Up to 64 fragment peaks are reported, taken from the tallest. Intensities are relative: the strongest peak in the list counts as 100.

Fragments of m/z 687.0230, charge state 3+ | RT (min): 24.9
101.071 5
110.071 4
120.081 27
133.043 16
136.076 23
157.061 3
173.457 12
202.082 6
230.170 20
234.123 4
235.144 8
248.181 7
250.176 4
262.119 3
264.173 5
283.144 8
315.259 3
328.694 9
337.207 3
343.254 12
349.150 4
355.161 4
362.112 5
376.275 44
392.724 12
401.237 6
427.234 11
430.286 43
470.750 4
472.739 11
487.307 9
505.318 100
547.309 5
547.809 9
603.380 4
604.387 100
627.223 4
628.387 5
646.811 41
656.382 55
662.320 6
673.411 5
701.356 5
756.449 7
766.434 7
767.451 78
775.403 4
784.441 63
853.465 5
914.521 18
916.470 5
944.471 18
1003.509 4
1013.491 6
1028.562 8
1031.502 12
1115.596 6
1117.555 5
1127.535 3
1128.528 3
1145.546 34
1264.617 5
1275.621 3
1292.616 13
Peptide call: (tmt)-LSPEQC(cam)SNFYVEK(tmt)
Confidence: firm
Precursor error: -1.3 ppm; Cleavages seen: 11 of 12; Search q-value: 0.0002; Protein's organism: Homo sapiens; Order not fixed by the main ion series: P3-E4
Matched peaks:
376.275	y1
505.318	y2
604.387	y3
767.451	y4
914.521	y5
1028.562	y6
1115.596	y7
1275.621	y8
343.254	b1
430.286	b2
656.382	b4
784.441	b5
944.471	b6
1031.502	b7
1145.546	b8
1292.616	b9
487.307	y2-H2O
766.434	b5-H2O
1013.491	b7-H2O
1127.535	b8-H2O
1128.528	b8-NH3
315.259	a1
628.387	a4
756.449	a5
916.470	a6
1003.509	a7
1117.555	a8
1264.617	a9
202.082	internal-SN
234.123	internal-NF-CO
262.119	internal-NF
349.150	internal-SNF
355.161	internal-PEQ
362.112	internal-C(cam)SN
101.071	imm. Q
120.081	imm. F
133.043	imm. C(cam)
136.076	imm. Y
230.170	cleaved tag

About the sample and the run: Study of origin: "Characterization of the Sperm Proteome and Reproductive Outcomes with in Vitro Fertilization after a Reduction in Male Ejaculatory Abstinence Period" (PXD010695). Organism of origin: Homo sapiens. Sample conditions: material: sperm from semen; clinical group: normal. The protease here was trypsin. Which instrument and fragmentation? Orbitrap Fusion and HCD.